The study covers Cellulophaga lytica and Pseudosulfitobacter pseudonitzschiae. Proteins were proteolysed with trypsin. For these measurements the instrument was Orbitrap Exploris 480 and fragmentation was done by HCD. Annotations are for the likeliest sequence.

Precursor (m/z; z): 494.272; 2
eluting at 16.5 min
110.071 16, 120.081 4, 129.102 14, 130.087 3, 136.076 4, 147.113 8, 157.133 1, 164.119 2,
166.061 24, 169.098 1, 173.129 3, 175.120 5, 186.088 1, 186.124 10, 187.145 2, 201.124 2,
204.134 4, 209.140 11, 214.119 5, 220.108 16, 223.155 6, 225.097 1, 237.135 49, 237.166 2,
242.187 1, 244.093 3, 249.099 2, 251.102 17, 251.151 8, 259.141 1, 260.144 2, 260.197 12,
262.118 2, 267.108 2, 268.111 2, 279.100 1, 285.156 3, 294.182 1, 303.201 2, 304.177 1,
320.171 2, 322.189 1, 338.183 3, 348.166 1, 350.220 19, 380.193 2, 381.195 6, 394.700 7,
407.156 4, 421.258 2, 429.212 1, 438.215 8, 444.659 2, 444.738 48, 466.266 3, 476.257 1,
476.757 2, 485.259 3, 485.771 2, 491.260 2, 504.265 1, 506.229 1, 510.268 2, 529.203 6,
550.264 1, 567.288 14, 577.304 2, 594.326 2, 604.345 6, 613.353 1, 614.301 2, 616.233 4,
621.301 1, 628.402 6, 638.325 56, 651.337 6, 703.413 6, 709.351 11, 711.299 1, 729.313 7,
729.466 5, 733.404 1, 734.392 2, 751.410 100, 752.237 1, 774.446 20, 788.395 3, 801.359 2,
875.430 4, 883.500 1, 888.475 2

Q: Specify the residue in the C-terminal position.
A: Residue: arginine (R).

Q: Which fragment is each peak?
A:
- y7, 751.410
- y6, 638.325
- b2, 237.135
- y8^2+, 444.738
- b3, 350.220
- imm. H, 110.071
- y5, 567.288
- a2, 209.140
- int HL, 251.151
- int HL-CO, 223.155
- y1, 175.120
- imm. F, 120.081
- y7-NH3, 734.392
- y8, 888.475
- y4, 510.268
- b4, 421.258
- y7-H2O, 733.404
- y2-NH3, 259.141
- int HLA, 322.189
- y6-NH3, 621.301
- y5-NH3, 550.264

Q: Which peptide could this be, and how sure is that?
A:
#1 VHLAGSFTR (very high)
Probably co-isolated: DYDQYVGK, 2+, precursor 494.23. Ions: y1 147.113, y2 204.134, b2 279.100, y3 303.201, y4 466.266, y5 594.326, y6 709.351